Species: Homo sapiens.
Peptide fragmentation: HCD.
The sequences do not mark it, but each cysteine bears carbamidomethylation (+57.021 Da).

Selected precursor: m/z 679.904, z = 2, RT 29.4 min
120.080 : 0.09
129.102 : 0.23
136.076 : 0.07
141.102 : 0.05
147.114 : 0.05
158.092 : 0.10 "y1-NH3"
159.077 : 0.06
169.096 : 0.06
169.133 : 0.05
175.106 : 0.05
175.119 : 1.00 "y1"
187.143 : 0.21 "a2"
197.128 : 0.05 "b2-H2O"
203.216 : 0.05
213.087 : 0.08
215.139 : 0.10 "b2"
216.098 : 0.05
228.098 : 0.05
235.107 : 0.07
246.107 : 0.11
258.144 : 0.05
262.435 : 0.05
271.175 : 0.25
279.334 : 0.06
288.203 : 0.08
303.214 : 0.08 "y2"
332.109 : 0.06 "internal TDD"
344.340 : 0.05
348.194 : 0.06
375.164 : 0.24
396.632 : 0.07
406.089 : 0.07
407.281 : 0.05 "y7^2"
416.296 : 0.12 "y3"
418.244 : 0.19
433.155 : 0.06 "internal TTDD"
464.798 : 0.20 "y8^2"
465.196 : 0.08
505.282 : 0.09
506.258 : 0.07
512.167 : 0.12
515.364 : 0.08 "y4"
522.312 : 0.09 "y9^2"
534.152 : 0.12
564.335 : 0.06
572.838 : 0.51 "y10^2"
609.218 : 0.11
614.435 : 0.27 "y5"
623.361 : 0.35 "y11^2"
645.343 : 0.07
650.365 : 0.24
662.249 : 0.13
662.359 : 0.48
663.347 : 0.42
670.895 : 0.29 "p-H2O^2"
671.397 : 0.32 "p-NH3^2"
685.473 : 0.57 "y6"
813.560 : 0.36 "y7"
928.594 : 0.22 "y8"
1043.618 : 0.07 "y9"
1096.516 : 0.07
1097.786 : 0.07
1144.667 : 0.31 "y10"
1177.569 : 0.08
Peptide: LTTDDKAVVLKR
P(correct): 99%
PTMs: none
Chemical formula: C59H107N17O19
Theoretical neutral mass: 1357.7929 Da
Explained intensity: 55%
Measured neutral mass: 1357.793 Da
Order not fixed by the main ion series: none